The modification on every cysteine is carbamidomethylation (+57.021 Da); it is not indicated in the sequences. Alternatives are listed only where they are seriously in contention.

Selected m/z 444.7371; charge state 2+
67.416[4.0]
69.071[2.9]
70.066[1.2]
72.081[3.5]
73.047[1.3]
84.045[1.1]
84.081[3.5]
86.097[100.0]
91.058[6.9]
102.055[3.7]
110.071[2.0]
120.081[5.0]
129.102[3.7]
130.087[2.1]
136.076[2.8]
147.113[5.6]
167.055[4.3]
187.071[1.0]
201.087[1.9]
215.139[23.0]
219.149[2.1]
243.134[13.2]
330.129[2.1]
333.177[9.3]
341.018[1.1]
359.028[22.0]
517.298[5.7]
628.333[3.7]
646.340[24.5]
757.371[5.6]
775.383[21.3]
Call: LEELEQK - leaning or LEEQLEK - doubtful
Another sequence also explains some of the peaks.
Observed mass: 887.460 Da
What each peak is under the best match: 86.097 is immonium L/I, 646.340 is y5, 215.139 is a2, 775.383 is y6, 243.134 is b2, 517.298 is y4, 757.371 is y6-18, 147.113 is y1, 102.055 is immonium E, 628.333 is y5-18, 129.102 is y1-18, 84.081 is immonium K-17, 130.087 is y1-17, 84.045 is immonium E-18

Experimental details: Organism of origin: Homo sapiens. Recorded for this sample: strain: M9-ENL1; material: cell lysate; extract: neutravidin pull-down with biotinylated micheliolide probe. Proteins were digested with trypsin. Fragment spectra were generated by HCD and measured on Q Exactive Plus.